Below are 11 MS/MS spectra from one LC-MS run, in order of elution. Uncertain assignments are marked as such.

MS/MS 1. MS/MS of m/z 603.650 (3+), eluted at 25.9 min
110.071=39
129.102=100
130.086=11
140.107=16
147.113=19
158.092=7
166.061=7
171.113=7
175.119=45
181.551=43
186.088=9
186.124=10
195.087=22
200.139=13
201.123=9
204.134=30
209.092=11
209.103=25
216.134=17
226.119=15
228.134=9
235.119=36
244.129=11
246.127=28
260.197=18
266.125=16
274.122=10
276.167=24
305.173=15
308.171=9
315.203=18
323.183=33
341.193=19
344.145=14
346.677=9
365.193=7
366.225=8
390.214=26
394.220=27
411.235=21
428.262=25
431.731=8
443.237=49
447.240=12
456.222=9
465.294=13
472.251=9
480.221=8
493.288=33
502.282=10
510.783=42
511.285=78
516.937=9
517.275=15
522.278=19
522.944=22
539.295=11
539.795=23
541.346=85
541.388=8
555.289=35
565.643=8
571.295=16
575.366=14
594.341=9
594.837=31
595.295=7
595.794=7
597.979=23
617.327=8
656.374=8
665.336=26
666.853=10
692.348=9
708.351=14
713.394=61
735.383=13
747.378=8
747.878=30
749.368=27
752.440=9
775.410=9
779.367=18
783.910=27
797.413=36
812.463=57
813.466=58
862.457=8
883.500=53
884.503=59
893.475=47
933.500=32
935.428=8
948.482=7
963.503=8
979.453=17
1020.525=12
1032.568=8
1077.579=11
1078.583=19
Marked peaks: [(175.119, "y1"), (443.237, "y5"), (571.295, "y6"), (708.351, "y7"), (893.475, "y8"), (447.240, "y8++"), (747.878, "y14++"), (797.413, "y15++"), (216.134, "b2"), (315.203, "b3"), (158.092, "y1-NH3"), (666.853, "y12-H2O++"), (597.979, "precursor-NH3+++"), (110.071, "Imm-H")]
Call: SKVGSTENIK(cam)HQPGGGR
Confidence: 0.40
Close rivals: none of these, probability 0.60
Neutral mass: 1807.928 Da

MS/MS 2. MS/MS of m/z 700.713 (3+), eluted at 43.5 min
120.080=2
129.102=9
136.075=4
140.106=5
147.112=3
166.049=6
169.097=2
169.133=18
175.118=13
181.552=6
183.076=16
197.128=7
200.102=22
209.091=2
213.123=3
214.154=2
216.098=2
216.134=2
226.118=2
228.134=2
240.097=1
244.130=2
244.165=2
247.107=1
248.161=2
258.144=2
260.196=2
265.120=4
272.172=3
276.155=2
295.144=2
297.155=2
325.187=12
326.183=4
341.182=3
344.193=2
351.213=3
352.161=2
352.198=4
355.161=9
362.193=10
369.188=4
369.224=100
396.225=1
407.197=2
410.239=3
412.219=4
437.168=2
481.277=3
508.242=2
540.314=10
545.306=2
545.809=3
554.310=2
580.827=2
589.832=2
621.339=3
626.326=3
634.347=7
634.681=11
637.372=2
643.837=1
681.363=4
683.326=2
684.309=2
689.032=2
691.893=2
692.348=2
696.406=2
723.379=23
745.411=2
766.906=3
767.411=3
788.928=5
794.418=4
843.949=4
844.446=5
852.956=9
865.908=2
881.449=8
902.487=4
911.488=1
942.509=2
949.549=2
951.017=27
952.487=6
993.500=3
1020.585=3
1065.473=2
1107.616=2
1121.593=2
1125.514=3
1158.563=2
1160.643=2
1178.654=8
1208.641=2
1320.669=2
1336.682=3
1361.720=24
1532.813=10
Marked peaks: [(175.118, "y1"), (272.172, "y2"), (369.224, "y3"), (626.326, "y6"), (723.379, "y7"), (362.193, "y7++"), (794.418, "y8"), (881.449, "y9"), (952.487, "y10"), (1361.720, "y13"), (681.363, "y13++"), (745.411, "y14++"), (788.928, "y15++"), (852.956, "y16++"), (902.487, "y17++"), (951.017, "y18++"), (634.347, "y18+++"), (200.102, "b2"), (297.155, "b3"), (396.225, "b4"), (351.213, "y3-H2O"), (352.198, "y3-NH3"), (843.949, "y16-H2O++"), (844.446, "y16-NH3++"), (942.509, "y18-NH3++"), (183.076, "b2-NH3"), (169.097, "int(AP)"), (169.133, "int(PV-CO)"), (197.128, "int(PV)"), (216.098, "int(QS)"), (216.134, "int(SK)"), (226.118, "int(QP)"), (228.134, "int(VQ)"), (325.187, "int(QPV)"), (326.183, "int(QSK-H2O)"), (344.193, "int(QSK)"), (355.161, "int(PAAD)"), (410.239, "int(PQK(prop))"), (412.219, "int(PVQS)"), (481.277, "int(PQK(prop)A)"), (540.314, "int(PVQSK)"), (637.372, "int(PVQSKP)"), (634.681, "y18+++ isotope")]
Call: AQPVQSKPQK(prop)ASAPAADPPR
Confidence: 0.70
Close rivals: none of these, probability 0.30
Neutral mass: 2099.117 Da

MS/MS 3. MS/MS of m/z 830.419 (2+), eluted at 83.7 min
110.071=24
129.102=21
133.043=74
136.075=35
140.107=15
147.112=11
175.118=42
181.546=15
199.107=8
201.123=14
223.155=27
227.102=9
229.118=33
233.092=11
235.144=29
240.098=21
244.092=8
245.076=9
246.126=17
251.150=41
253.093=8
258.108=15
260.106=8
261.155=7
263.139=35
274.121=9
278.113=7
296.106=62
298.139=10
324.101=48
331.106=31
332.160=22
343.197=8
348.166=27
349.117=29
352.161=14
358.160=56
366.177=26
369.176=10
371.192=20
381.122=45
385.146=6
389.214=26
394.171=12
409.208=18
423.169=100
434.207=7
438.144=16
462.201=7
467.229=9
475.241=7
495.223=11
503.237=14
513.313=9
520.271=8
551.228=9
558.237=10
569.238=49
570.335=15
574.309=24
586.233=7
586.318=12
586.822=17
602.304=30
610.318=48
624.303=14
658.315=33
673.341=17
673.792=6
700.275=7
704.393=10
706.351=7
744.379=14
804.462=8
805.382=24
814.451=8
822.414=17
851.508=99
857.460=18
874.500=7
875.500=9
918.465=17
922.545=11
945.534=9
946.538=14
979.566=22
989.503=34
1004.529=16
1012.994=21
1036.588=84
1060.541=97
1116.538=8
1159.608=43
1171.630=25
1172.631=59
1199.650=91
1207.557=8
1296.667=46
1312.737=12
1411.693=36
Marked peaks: [(147.112, "y1"), (261.155, "y2"), (520.271, "y5"), (704.393, "y6"), (874.500, "y8"), (945.534, "y9"), (1171.630, "y11"), (586.318, "y11++"), (229.118, "b2"), (358.160, "b3"), (129.102, "y1-H2O"), (201.123, "a2"), (586.822, "y11++ isotope")]
Call: IDEMPEAAVK(prop)STANK
Confidence: 0.40
Close rivals: none of these, probability 0.60
Neutral mass: 1658.823 Da

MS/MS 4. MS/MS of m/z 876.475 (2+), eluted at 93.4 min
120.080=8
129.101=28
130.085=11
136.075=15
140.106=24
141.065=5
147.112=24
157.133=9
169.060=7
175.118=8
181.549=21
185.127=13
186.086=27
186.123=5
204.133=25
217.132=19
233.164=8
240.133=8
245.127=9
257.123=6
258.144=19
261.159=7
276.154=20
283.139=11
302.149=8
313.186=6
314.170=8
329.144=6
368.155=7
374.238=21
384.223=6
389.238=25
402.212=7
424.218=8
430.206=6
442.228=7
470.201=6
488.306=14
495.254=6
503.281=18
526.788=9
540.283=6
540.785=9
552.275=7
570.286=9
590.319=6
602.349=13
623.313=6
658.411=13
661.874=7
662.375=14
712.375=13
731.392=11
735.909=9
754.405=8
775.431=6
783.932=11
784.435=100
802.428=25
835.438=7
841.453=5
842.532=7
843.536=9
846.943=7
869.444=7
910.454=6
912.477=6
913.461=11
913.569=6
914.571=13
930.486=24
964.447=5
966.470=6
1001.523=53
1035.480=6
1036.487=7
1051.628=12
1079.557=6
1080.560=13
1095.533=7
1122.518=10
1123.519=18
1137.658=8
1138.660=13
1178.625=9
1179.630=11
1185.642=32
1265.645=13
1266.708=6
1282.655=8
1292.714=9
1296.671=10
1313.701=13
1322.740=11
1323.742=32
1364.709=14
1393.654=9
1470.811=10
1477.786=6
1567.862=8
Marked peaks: [(147.112, "y1"), (276.154, "y2"), (389.238, "y3"), (488.306, "y4"), (658.411, "y6"), (842.532, "y7"), (913.569, "y8"), (1137.658, "y10"), (1322.740, "y13"), (661.874, "y13++"), (783.932, "y15++"), (186.086, "b2"), (283.139, "b3"), (430.206, "b4"), (129.101, "y1-H2O"), (130.085, "y1-NH3"), (258.144, "y2-H2O"), (169.060, "b2-NH3"), (470.201, "b5-NH3"), (402.212, "a4"), (120.080, "Imm-F")]
Call: ANPFGGASHAK(prop)GIVLEK
Confidence: 0.90
Cleavages seen: 11 of 16
Taxon: Homo sapiens
Neutral mass: 1750.935 Da

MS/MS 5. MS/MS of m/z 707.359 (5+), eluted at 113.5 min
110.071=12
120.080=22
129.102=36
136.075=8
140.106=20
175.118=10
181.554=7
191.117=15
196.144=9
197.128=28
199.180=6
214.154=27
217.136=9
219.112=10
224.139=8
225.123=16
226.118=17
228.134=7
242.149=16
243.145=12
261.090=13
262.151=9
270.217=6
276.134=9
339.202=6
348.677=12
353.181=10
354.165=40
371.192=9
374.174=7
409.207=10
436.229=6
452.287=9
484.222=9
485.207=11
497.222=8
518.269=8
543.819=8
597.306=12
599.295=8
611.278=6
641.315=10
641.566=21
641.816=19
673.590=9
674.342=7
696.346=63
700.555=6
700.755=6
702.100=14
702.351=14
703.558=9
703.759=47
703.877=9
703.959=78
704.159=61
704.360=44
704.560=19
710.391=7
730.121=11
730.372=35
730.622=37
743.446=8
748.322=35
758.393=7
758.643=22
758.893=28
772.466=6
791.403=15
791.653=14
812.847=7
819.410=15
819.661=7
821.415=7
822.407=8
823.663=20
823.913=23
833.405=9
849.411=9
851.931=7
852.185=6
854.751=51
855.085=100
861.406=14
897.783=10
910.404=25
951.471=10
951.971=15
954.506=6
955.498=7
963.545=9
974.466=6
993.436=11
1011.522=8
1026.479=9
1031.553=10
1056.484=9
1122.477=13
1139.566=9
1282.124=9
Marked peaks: [(175.118, "y1"), (436.229, "y3"), (599.295, "y4"), (696.346, "y5"), (348.677, "y5++"), (833.405, "y6"), (993.436, "y7"), (497.222, "y7++"), (1122.477, "y8"), (611.278, "y9++"), (910.404, "y14++"), (1282.124, "y20++"), (855.085, "y20+++"), (897.783, "y21+++"), (242.149, "b2"), (371.192, "b3"), (224.139, "b2-H2O"), (225.123, "b2-NH3"), (353.181, "b3-H2O"), (354.165, "b3-NH3"), (484.222, "b4-H2O"), (485.207, "b4-NH3"), (597.306, "b5-H2O"), (710.391, "b6-H2O"), (214.154, "a2"), (703.759, "precursor-H2O^5"), (703.959, "precursor-NH3^5"), (374.174, "int(LEM)"), (110.071, "Imm-H"), (120.080, "Imm-F"), (136.075, "Imm-Y"), (704.159, "precursor-NH3^5 isotope"), (704.360, "precursor-NH3^5 2nd isotope"), (704.560, "precursor-NH3^5 3rd isotope")]
Call: QLEMILNKPGLK(cam)YKPVC(cam)NQVEC(cam)HPYFNR
Confidence: 0.40
Close rivals: QLEMILNKPGLKYK(cam)PVC(cam)NQVEC(cam)HPYFNR, probability 0.25; QLEMILNK(cam)PGLKYKPVC(cam)NQVEC(cam)HPYFNR, probability 0.05; none of these, probability 0.30
Neutral mass: 3531.759 Da

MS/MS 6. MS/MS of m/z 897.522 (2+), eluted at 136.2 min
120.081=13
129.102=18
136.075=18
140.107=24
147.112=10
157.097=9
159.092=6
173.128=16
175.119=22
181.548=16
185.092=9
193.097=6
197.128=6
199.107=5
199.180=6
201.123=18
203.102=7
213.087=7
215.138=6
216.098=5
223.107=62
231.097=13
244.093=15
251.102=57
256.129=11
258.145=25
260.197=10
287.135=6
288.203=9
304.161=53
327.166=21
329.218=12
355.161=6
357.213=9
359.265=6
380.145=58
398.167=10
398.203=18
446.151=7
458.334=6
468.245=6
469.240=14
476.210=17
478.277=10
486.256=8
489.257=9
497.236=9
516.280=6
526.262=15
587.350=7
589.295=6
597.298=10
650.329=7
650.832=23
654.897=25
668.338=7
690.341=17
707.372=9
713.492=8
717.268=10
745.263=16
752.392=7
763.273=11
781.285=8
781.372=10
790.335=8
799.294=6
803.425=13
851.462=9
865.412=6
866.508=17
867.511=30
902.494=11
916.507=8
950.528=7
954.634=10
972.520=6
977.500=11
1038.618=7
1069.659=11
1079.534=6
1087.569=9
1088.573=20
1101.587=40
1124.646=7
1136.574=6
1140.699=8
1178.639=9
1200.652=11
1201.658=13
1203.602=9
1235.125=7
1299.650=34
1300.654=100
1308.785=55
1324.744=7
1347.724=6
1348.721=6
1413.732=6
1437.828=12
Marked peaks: [(147.112, "y1"), (260.197, "y2"), (359.265, "y3"), (458.334, "y4"), (713.492, "y7"), (954.634, "y9"), (1069.659, "y10"), (1140.699, "y11"), (1308.785, "y13"), (654.897, "y13++"), (1437.828, "y14"), (201.123, "b2"), (258.145, "b3"), (357.213, "b4"), (486.256, "b5"), (129.102, "y1-H2O"), (468.245, "b5-H2O"), (707.372, "b8-H2O"), (173.128, "a2"), (329.218, "a4")]
Call: TVGVEPAADGK(prop)GVVVVIK
Confidence: 0.90
Cleavages seen: 12 of 17
Taxon: Homo sapiens
Neutral mass: 1793.029 Da

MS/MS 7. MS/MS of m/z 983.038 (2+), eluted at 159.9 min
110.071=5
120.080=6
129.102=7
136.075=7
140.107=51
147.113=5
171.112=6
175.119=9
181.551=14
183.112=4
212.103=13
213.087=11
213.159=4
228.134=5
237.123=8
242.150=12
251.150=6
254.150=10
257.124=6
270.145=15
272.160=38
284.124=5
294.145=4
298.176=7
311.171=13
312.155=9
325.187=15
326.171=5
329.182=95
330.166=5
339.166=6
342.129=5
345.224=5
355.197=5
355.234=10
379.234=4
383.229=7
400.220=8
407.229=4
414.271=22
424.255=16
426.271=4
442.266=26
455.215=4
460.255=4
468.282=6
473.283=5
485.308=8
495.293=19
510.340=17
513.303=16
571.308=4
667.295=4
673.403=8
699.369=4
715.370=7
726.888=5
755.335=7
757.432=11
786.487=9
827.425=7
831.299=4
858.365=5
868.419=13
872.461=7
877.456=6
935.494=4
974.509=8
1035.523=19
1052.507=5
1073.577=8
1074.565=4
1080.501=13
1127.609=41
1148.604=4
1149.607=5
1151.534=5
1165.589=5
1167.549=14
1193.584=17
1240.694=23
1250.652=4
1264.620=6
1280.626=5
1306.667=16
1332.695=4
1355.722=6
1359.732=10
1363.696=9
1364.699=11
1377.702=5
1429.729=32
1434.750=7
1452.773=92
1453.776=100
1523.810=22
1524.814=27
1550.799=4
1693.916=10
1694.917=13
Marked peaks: [(147.113, "y1"), (510.340, "y4"), (673.403, "y5"), (786.487, "y6"), (1127.609, "y9"), (1240.694, "y10"), (1355.722, "y11"), (1452.773, "y12"), (726.888, "y12++"), (1523.810, "y13"), (1693.916, "y15"), (272.160, "b2"), (329.182, "b3"), (442.266, "b4"), (513.303, "b5"), (129.102, "y1-H2O"), (1434.750, "y12-H2O"), (254.150, "b2-H2O"), (311.171, "b3-H2O"), (312.155, "b3-NH3"), (424.255, "b4-H2O"), (495.293, "b5-H2O"), (414.271, "a4"), (485.308, "a5"), (171.112, "int(GL)"), (213.087, "int(PD)"), (242.150, "int(K(prop)G)"), (251.150, "int(HL)"), (284.124, "int(APD)"), (326.171, "int(PDL)"), (342.129, "int(PED)"), (355.234, "int(K(prop)GL)"), (426.271, "int(K(prop)GLA)"), (455.215, "int(DLPE)"), (667.295, "int(PDLPED)"), (755.335, "int(PEDLYH)"), (110.071, "Imm-H"), (136.075, "Imm-Y"), (1453.776, "y12 isotope"), (1524.814, "y13 isotope"), (1694.917, "y15 isotope")]
Call: SK(prop)GLAPDLPEDLYHLIK
Confidence: 0.90
Cleavages seen: 11 of 16
Taxon: Homo sapiens
Neutral mass: 1964.061 Da

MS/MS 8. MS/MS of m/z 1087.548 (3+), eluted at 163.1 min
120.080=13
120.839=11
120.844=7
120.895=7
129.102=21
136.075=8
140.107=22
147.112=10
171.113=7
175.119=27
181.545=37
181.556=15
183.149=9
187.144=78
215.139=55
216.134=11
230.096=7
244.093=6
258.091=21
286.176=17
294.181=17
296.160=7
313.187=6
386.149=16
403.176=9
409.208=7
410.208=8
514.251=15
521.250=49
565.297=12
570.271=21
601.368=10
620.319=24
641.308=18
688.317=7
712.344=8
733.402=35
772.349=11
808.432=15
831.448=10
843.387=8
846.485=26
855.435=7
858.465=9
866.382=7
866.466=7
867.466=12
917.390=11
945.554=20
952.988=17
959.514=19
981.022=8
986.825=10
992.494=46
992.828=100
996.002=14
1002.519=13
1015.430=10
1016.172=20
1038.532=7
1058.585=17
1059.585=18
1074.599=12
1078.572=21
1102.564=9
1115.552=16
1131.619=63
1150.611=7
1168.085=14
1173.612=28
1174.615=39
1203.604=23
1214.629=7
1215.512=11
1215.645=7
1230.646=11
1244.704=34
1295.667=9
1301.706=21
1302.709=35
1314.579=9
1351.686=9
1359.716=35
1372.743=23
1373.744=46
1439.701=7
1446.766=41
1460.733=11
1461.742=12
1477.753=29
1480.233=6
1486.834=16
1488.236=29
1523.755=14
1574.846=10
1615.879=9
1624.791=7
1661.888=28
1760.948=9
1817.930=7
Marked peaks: [(175.119, "y1"), (521.250, "y5"), (620.319, "y6"), (733.402, "y7"), (846.485, "y8"), (945.554, "y9"), (1074.599, "y10"), (1131.619, "y11"), (1244.704, "y12"), (1446.766, "y14"), (1574.846, "y15"), (1661.888, "y16"), (831.448, "y16++"), (1760.948, "y17"), (981.022, "y19++"), (1038.532, "y20++"), (1102.564, "y21++"), (1168.085, "y22++"), (1203.604, "y23++"), (1295.667, "y24++"), (1439.701, "y26++"), (1488.236, "y27++"), (992.494, "y27+++"), (1523.755, "y28++"), (1016.172, "y28+++"), (215.139, "b2"), (286.176, "b3"), (855.435, "b7"), (187.144, "a2"), (386.149, "int(PC(cam)Q)"), (570.271, "int(PC(cam)QK(prop))"), (641.308, "int(PC(cam)QK(prop)A)"), (772.349, "int(PC(cam)QK(prop)AM)"), (992.828, "y27+++ isotope")]
Call: TIAPC(cam)QK(prop)AMQDAEVSKSDIGEVILVGGMTR
Confidence: 0.90
Cleavages seen: 22 of 29
Taxon: Homo sapiens
Neutral mass: 3259.622 Da

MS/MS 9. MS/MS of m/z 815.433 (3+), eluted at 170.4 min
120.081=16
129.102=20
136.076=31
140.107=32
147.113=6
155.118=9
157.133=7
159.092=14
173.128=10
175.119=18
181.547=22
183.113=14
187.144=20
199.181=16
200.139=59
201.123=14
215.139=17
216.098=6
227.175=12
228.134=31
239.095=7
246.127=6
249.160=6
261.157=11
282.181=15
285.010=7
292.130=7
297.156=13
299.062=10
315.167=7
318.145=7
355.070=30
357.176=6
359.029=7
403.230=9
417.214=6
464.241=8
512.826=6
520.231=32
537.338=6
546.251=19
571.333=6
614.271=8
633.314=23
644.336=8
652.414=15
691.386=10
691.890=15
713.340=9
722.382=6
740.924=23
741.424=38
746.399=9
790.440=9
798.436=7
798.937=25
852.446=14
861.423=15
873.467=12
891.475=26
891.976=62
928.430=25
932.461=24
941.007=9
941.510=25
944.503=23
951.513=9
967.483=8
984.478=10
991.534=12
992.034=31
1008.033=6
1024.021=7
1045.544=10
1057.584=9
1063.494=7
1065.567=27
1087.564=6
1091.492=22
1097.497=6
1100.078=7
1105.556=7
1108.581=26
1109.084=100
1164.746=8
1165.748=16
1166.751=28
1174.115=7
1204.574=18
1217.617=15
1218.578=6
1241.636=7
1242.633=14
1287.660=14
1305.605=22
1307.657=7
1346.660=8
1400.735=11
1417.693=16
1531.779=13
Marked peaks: [(175.119, "y1"), (571.333, "y4"), (691.890, "y11++"), (741.424, "y12++"), (798.937, "y13++"), (891.976, "y14++"), (941.510, "y15++"), (992.034, "y16++"), (1065.567, "y17++"), (1109.084, "y18++"), (228.134, "b2"), (315.167, "b3"), (1100.078, "y18-H2O++"), (297.156, "b3-H2O"), (546.251, "b5-NH3"), (644.336, "b6-H2O"), (200.139, "a2"), (120.081, "Imm-F"), (159.092, "Imm-W")]
Call: NISFTVWDVGGQDK(cam)IRPLWR
Confidence: 0.65
Close rivals: NISFTVWDVGGQD(cam)KIRPLWR, probability 0.10; none of these, probability 0.25
Neutral mass: 2443.277 Da

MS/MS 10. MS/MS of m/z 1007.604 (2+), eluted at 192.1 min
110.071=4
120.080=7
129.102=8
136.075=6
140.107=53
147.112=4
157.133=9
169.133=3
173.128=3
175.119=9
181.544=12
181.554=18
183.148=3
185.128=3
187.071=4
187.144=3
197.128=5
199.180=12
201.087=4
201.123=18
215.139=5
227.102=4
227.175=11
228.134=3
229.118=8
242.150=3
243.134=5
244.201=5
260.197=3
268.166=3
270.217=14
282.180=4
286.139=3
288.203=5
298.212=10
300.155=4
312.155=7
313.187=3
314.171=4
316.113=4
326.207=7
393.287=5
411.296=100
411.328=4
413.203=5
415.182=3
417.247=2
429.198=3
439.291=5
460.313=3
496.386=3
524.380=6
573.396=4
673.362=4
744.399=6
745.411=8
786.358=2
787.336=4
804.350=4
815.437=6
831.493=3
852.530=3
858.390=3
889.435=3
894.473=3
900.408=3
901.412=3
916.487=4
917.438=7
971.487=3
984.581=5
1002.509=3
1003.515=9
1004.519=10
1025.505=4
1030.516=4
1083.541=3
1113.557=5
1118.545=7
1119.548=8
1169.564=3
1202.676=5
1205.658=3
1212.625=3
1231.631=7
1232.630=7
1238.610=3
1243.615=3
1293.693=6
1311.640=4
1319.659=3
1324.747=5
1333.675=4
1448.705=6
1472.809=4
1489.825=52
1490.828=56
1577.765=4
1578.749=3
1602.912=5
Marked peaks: [(147.112, "y1"), (260.197, "y2"), (460.313, "y4"), (573.396, "y5"), (1293.693, "y11"), (1489.825, "y13"), (745.411, "y13++"), (1602.912, "y14"), (227.175, "b2"), (411.296, "b3"), (524.380, "b4"), (129.102, "y1-H2O"), (1472.809, "y13-NH3"), (393.287, "b3-H2O"), (199.180, "a2"), (496.386, "a4"), (312.155, "int(PVD)"), (413.203, "int(PVDT)"), (136.075, "Imm-Y"), (1490.828, "y13 isotope")]
Call: LLK(prop)IPVDTYNNILTVLK selected as M+1
Confidence: 0.90
Cleavages seen: 8 of 16
Taxon: Homo sapiens
Neutral mass: 2013.193 Da (M+1 peak)

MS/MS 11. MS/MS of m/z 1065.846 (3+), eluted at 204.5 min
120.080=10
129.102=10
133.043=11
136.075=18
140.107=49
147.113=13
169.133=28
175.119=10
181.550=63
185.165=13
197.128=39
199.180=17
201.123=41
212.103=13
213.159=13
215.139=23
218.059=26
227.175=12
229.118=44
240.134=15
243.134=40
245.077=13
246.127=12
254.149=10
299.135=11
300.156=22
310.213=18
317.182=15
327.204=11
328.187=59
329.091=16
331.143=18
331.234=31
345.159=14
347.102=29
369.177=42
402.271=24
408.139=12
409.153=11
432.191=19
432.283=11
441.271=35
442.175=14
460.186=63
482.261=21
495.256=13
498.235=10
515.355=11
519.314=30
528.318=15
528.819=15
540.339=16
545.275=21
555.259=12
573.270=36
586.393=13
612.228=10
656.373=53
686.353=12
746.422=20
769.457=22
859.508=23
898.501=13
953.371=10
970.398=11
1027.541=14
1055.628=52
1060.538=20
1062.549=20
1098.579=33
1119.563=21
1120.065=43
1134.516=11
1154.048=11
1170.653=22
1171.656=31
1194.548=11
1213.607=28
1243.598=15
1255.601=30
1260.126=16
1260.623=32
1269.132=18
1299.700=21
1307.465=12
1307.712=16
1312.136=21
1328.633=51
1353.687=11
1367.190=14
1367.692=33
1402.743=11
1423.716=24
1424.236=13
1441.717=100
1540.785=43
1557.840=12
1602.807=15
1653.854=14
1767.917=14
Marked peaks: [(147.113, "y1"), (432.283, "y3"), (519.314, "y4"), (656.373, "y5"), (769.457, "y6"), (898.501, "y7"), (1027.541, "y8"), (1098.579, "y9"), (1213.607, "y10"), (1328.633, "y11"), (1441.717, "y12"), (1540.785, "y13"), (1767.917, "y15"), (1255.601, "y21++"), (1312.136, "y22++"), (243.134, "b2"), (300.156, "b3"), (460.186, "b4"), (573.270, "b5"), (686.353, "b6"), (1134.516, "b10"), (129.102, "y1-H2O"), (1423.716, "y12-H2O"), (442.175, "b4-H2O"), (555.259, "b5-H2O"), (215.139, "a2"), (432.191, "a4"), (545.275, "a5"), (327.204, "int(NLV)"), (328.187, "int(VLD)"), (329.091, "int(EGC(cam)-H2O)"), (331.143, "int(GC(cam)I)"), (347.102, "int(EGC(cam))"), (408.139, "int(DEY)"), (409.153, "int(YMN)"), (441.271, "int(LVLD)"), (120.080, "Imm-F"), (133.043, "Imm-C(cam)"), (136.075, "Imm-Y")]
Call: IEGC(cam)IIGFDEYMNLVLDDAEEIHSK(prop)TK
Confidence: 0.85
Close rivals: none of these, probability 0.15
Cleavages seen: 19 of 26
Taxon: Homo sapiens
Neutral mass: 3194.516 Da

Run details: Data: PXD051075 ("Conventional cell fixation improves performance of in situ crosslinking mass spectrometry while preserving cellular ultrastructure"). The study's record names Escherichia coli and Homo sapiens. The study tests whether pre-fixing cells with 4% formaldehyde, optionally followed by Triton X-100 permeabilization, preserves cell structure and improves in situ protein labeling and crosslinking for crosslinking mass spectrometry. These runs are monovalent NHS-ester labeling experiments in A549 lung carcinoma cells, comparing live cells with formaldehyde-fixed and fixed plus permeabilized cells, to measure the percent of the proteome labeled. Live, formaldehyde-fixed or fixed+permeabilized A549 cells labeled with 1 mM NHS ester for 30 min, Tris-quenched, formaldehyde reversed by boiling, SP3 cleanup, trypsin digest, C18 ZipTip; nanoLC C18 50 cm, Orbitrap Eclipse DDA stepped HCD. Sample details: strain: A549; material: cells; treatment: 4% formaldehyde fixation; dose: 1 mM labeling reagent; time: 30 min labeling; medium: Ham's F-12K with 10% FBS. Peptides were generated by digestion with trypsin. How were the spectra acquired? On Orbitrap Eclipse, using HCD.